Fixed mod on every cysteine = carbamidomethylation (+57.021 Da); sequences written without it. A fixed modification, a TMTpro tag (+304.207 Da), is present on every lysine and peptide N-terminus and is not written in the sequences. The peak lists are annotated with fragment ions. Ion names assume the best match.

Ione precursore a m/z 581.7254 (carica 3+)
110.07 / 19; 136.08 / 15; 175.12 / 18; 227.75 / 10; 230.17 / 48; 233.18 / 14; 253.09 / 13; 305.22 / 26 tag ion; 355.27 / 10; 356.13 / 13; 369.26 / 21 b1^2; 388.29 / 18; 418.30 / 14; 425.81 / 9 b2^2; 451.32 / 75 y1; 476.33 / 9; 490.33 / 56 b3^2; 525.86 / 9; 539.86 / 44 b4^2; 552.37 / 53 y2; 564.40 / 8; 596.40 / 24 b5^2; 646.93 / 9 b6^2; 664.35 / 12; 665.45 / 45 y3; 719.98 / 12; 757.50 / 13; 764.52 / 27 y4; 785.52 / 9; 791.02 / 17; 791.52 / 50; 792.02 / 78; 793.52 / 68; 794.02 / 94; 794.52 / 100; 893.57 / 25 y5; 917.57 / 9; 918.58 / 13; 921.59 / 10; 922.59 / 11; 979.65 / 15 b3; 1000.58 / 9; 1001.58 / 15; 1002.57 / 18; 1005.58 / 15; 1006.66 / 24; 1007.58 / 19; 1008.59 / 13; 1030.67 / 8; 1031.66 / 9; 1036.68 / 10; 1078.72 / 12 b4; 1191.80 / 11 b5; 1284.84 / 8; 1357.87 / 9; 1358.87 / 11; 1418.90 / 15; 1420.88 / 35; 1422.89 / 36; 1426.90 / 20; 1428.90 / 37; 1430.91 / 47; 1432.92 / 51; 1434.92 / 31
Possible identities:
1. KLEVLTK (0.99)
Modified residues: only the fixed ones; Formula: C62[13C]21H146N12[15N]6O20; Theoretical neutral mass: 1742.1487 Da; From protein: Progesterone-induced-blocking factor 1 (PIBF1, Q8WXW3); Position in protein: 494-500; Species: Homo sapiens; Observed mass: 1742.154 Da

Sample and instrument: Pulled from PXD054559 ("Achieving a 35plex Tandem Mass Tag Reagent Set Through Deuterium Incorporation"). The biological material was derived from Homo sapiens. Sample details: material: cells. The digesting enzyme was trypsin. Fragmentation used: HCD.